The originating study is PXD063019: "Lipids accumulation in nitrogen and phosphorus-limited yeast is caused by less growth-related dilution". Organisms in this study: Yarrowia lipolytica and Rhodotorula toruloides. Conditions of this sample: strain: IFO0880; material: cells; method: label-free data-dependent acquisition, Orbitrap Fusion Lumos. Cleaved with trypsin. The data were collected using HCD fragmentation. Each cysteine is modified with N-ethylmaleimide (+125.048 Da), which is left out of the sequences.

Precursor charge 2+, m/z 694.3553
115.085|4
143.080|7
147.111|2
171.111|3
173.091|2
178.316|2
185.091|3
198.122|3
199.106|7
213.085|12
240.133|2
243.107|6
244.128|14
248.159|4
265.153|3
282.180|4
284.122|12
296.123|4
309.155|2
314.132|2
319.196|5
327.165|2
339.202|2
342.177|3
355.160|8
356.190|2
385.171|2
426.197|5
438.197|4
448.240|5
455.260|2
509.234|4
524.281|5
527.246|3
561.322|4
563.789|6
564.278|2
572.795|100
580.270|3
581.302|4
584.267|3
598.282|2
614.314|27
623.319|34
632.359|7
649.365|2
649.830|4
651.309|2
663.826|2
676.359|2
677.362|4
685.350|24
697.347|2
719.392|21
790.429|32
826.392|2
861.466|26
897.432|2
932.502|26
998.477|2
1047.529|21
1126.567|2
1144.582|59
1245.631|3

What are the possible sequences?
AATPDAAASAIEATK (secure)

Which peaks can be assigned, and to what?
115.09	a2+
143.08	b2+
147.11	y1+
171.11	internal TP-CO
173.09	internal AT
185.09	internal PD-CO
199.11	internal TP
213.09	internal PD
244.13	b3+
248.16	y2+
284.12	internal PDA
296.12	internal TPD-H2O
314.13	internal TPD
319.20	y3+
355.16	internal PDAA
385.17	internal ATPD
426.20	internal PDAAA
438.20	b5-H2O+
448.24	y4+
509.23	b6-H2O+
527.25	b6+
561.32	y5+
563.79	y12-H2O++
564.28	y12-NH3++
572.80	y12++
580.27	b7-H2O+
598.28	b7+
614.31	y13-H2O++
623.32	y13++
632.36	y6+
649.83	y14-H2O++
651.31	b8-H2O+
685.35	prec-H2O++
719.39	y7+
790.43	y8+
861.47	y9+
932.50	y10+
1047.53	y11+
1126.57	y12-H2O+
1144.58	y12+
1245.63	y13+